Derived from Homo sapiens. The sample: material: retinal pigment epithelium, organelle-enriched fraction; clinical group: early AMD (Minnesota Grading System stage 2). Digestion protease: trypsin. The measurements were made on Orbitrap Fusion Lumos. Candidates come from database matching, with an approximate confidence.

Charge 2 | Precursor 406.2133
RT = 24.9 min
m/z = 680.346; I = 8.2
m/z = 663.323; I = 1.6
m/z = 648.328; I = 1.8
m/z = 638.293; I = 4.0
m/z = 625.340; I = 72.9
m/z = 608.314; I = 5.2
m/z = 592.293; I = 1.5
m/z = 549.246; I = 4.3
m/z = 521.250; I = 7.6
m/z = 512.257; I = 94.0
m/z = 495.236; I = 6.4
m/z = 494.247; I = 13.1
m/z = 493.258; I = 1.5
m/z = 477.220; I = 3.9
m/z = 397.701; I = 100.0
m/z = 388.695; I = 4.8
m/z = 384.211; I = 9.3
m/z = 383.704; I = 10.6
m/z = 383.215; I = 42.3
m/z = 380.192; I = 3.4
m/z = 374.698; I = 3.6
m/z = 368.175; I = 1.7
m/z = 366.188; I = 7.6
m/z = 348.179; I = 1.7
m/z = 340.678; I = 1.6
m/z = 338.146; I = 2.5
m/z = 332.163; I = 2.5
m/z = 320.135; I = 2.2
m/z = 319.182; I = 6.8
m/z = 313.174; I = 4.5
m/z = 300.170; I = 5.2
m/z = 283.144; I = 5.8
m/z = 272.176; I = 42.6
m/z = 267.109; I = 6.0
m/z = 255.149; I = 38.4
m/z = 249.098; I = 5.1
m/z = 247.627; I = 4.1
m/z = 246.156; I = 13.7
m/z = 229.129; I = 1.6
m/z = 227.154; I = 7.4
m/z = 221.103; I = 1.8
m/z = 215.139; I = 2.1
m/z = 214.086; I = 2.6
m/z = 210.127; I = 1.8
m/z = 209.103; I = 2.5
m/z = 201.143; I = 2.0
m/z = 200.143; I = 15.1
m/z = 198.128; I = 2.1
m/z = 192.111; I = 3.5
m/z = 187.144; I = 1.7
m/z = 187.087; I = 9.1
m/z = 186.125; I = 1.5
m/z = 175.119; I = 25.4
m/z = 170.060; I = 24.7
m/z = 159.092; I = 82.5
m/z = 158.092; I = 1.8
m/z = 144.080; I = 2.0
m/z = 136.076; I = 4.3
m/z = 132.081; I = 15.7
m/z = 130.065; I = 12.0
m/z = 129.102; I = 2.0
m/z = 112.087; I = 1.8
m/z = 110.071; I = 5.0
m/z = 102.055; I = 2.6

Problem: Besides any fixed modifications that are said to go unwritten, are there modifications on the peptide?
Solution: No modifications to list.

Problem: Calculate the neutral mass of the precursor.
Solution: Result 810.412 Da; calc: (m/z − 1.00728) × 2.

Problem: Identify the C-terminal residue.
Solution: R, that is, arginine.

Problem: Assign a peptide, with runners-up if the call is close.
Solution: WPPNAAR
Conf.: 90%

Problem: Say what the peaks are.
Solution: y1 175.12 | y2 246.16 | y6 625.34 | y6^2 313.17 | b4 495.24 | y1-NH3 158.09 | y2-NH3 229.13 | y6-NH3 608.31 | b4-H2O 477.22 | b5-NH3 549.25 | prec-NH3^2 397.70 | internal-PPNA 380.19 | Imm-R-NH3 112.09 | Imm-W 159.09